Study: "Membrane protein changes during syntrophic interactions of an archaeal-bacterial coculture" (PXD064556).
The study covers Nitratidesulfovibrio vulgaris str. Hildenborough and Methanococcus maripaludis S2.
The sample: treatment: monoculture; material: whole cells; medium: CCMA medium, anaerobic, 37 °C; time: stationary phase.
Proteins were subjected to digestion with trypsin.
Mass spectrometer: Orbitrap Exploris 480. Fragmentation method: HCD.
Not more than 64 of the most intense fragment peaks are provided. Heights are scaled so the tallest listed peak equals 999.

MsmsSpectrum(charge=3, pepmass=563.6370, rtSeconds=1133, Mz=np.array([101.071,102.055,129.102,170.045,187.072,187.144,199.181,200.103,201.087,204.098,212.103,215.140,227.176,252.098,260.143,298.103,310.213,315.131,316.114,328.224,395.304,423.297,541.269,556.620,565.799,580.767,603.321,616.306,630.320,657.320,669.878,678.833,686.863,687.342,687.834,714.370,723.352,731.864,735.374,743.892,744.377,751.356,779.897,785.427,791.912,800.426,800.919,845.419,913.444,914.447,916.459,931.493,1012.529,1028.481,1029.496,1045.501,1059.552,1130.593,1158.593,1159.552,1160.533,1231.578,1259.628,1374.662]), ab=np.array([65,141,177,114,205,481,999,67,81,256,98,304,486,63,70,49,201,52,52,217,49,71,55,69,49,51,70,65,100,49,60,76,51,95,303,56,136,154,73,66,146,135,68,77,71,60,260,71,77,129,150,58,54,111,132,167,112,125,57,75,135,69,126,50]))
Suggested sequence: ILTIMKEKEAQAENA - 90%
Mods: none; Formula: C72H125N19O25S; Theoretical neutral mass: 1687.8815 Da; Mass error: +4.6 ppm; Protein match: Large ribosomal subunit protein uL29 (rpl29, Q6LXE6); Residues: 57-71; Species: Methanococcus maripaludis
Peaks accounted for:
101.07,immonium Q
102.06,immonium E
187.07,y2-NH3
199.18,a2
204.10,y2
227.18,b2
310.21,b3-H2O
315.13,y3-H2O
316.11,y3-NH3
328.22,b3
423.30,b4-H2O
669.88,b12-H2O++
723.35,y13-NH3++
731.86,y13++
779.90,y14-NH3++
791.91,b14-NH3++
800.43,b14++